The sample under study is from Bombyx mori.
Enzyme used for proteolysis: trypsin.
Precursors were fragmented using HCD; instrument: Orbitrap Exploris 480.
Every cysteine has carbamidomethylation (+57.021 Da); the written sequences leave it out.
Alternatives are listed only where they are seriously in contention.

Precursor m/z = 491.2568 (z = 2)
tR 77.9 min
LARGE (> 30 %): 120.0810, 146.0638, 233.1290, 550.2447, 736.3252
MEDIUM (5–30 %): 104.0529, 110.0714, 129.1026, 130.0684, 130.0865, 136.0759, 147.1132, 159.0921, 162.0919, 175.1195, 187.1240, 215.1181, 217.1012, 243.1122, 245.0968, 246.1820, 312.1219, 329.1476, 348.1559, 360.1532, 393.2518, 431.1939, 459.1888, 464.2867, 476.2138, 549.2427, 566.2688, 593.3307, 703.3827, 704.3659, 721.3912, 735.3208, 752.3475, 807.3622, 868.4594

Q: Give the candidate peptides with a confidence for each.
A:
- [+42.0106]-AFQEAFVK | fairly confident, 85%

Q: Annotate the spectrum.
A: Imm-F = 120.0810, y1-H2O = 129.1026, y1-NH3 = 130.0865, y1 = 147.1132, a2 = 233.1290, b2-H2O = 243.1122, y2 = 246.1820, QEA internal = 329.1476, EAF internal = 348.1559, y3 = 393.2518, y4 = 464.2867, FQEA internal = 476.2138, y5 = 593.3307, y6-H2O = 703.3827, y6-NH3 = 704.3659, y6 = 721.3912, b6 = 736.3252, y7 = 868.4594

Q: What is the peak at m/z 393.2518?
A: m/z: 393.2518 | Ion: y3 | Description: the last 3 residues (FVK), charge 1+

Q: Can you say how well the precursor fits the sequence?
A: theoretical_mz=491.2556; error=+2.4 ppm.

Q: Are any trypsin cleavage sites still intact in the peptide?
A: No missed cleavages.

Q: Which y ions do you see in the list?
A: y1, y2, y3, y4, y5, y6 and y7.